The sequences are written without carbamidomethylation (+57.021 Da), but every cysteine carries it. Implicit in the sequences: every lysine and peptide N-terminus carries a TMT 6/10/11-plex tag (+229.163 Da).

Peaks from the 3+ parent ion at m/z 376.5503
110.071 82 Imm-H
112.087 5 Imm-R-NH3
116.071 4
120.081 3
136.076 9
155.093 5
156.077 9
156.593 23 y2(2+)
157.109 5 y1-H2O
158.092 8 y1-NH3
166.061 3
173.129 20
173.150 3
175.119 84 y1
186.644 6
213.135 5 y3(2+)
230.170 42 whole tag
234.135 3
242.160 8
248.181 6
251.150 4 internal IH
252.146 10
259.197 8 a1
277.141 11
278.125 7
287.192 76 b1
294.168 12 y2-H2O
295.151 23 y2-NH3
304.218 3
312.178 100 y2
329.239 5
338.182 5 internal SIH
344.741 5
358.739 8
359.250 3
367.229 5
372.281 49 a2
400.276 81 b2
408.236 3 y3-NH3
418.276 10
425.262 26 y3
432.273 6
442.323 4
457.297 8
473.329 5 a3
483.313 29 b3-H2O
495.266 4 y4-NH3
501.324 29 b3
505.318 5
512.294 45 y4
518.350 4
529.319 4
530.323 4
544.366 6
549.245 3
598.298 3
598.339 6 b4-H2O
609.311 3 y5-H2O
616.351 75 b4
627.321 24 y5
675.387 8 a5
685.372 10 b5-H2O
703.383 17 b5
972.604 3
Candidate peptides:
1. GLTDSIHR (very strong)
Elemental formula: C45[13C]4H83N14[15N]O15 | Precursor error: -0.6 ppm | Matched intensity: 82% | Bond coverage: 7 of 7 | Source protein: Leukocyte surface antigen CD53 (CD53, P19397) | Protein's organism: Homo sapiens | Residues whose order the peaks leave open: none

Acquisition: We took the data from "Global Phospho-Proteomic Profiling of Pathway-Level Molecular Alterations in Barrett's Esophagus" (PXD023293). Sample from Homo sapiens. Conditions of this sample: material: esophageal biopsy; multiplexed: Barrett's esophagus, paired adjacent normal and non-Barrett's control biopsies. Cleavage enzyme: trypsin. Run on Q Exactive HF-X. These are deconvoluted peaks, so an ion of higher charge, the precursor included, can appear at its 1+ m/z.